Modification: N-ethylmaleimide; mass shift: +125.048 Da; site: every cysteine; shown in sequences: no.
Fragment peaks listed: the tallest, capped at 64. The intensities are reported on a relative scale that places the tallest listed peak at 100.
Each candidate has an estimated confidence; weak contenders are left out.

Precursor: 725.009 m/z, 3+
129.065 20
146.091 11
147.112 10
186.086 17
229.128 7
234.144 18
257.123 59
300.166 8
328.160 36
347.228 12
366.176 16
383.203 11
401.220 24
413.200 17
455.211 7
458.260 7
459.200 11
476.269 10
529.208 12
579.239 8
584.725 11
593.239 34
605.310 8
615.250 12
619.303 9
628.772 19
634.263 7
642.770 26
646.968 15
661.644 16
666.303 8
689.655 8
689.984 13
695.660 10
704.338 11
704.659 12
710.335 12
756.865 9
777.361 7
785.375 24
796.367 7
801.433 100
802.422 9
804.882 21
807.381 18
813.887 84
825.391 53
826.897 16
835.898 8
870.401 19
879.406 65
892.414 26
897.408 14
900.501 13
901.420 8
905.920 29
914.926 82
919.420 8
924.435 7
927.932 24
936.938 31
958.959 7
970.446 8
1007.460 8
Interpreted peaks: -
Ranked matches: no reliable match
Precursor neutral mass: 2172.005 Da

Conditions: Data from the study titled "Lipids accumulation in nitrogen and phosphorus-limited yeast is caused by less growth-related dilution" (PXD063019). Species in the dataset: Yarrowia lipolytica and Rhodotorula toruloides. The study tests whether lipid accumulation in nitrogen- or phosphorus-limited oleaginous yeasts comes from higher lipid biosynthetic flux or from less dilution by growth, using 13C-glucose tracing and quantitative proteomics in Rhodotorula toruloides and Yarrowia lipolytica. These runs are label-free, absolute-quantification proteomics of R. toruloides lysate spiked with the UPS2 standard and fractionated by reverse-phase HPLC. The sample: strain: IFO0880; material: cells; method: label-free data-dependent acquisition, Orbitrap Fusion Lumos. The proteins underwent trypsin digestion. Fragmentation was done with HCD.